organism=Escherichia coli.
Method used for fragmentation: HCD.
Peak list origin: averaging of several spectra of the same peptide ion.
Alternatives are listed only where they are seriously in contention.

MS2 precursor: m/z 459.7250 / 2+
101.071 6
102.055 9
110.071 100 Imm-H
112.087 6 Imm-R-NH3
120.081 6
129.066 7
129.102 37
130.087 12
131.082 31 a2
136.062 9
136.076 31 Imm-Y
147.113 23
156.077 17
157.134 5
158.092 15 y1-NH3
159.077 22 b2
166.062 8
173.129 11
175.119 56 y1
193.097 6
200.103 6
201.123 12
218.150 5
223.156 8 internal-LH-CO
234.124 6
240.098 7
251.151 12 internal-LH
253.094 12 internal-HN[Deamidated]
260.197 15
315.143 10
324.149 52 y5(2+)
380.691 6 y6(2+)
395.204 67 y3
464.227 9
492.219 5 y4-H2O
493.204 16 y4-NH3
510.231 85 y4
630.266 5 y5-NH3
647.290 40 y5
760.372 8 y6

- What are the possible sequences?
  SALHN[Deamidated]GYR [99%]

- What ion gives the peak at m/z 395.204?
  m/z 395.204 corresponds to y3, i.e. the last 3 residues (GYR), charge 1+.

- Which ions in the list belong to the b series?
  b2.